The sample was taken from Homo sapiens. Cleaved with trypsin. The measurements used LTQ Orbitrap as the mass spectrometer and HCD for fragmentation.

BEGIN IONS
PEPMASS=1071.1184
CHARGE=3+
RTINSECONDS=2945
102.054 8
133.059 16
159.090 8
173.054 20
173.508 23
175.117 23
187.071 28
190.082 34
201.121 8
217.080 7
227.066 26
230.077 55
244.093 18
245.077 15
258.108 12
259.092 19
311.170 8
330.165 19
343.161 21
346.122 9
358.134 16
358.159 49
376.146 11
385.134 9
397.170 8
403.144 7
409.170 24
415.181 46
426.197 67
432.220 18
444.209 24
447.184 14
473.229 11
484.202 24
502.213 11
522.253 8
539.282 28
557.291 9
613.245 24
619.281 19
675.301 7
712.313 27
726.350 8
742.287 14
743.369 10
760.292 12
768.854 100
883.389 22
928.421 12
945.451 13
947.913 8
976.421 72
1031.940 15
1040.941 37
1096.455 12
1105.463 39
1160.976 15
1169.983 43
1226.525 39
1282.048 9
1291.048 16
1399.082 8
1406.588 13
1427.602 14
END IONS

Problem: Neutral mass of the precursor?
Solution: Result 3210.333 Da; calc: (m/z − 1.00728) × 3.

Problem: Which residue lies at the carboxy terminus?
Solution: Arginine (R).

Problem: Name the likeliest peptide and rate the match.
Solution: (+42.01)-SDLGSEELEEEGENDIGEYEGGRNEAGER
Reliability: 99%

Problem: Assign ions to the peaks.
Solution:
a1 102.054
y1 175.117
int(EG) 187.071
a2 217.080
b2-H2O 227.066
int(ND) 230.077
int(EN) 244.093
b2 245.077
int(EAG) 258.108
int(EE) 259.092
a3 330.165
int(NDI) 343.161
int(SEE) 346.122
b3 358.159
b4-H2O 397.170
int(GSEE) 403.144
b4 415.181
y4 432.220
y9 2+ 473.229
b5-H2O 484.202
b5 502.213
b6-H2O 613.245
y11 2+ 619.281
y6 675.301
y13 2+ 712.313
b7-H2O 742.287
b7 760.292
y14 2+ 768.854
y16 2+ 883.389
y9-NH3 928.421
y9 945.451
y17 2+ 947.913
y18 2+ 976.421
y19-H2O 2+ 1031.940
y19 2+ 1040.941
y20-H2O 2+ 1096.455
y20 2+ 1105.463
y21-H2O 2+ 1160.976
y21 2+ 1169.983
y22 2+ 1226.525
y23-H2O 2+ 1282.048
y23 2+ 1291.048
y25 2+ 1399.082
y13-NH3 1406.588
y26 2+ 1427.602

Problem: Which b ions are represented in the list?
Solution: b2, b3, b4, b5 and b7.

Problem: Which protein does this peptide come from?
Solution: Radial spoke head 1 homolog (RSPH1, Q8WYR4), residues 2 to 30.